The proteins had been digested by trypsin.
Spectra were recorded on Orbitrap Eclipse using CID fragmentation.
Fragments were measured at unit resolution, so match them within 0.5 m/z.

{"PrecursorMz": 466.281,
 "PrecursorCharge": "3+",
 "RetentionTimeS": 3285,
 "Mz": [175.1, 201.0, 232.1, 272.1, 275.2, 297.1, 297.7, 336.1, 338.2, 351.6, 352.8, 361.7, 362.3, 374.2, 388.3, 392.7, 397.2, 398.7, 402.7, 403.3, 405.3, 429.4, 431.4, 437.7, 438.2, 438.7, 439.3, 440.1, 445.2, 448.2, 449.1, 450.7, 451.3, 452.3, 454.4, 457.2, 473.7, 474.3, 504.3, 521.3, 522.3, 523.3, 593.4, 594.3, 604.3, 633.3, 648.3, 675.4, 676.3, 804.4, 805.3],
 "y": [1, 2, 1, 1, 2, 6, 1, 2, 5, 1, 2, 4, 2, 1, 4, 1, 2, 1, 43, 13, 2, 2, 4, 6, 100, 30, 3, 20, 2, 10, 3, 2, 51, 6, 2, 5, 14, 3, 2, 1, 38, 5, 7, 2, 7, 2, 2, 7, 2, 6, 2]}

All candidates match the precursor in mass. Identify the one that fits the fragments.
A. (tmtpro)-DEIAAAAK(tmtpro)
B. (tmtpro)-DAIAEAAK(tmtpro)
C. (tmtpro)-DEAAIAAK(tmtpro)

B fits best. Series b and y, matched ions: 5 for A, 9 for B and 5 for C.

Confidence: near certain, 99%
Identified fragments:
451.3 → y1
522.3 → y2
593.4 → y3
361.7 → y4(2+)
397.2 → y5(2+)
604.3 → b3
675.4 → b4
338.2 → b4(2+)
804.4 → b5
402.7 → b5(2+)
438.2 → b6(2+)
473.7 → b7(2+)
452.3 → y1 isotope
523.3 → y2 isotope
594.3 → y3 isotope
676.3 → b4 isotope
805.3 → b5 isotope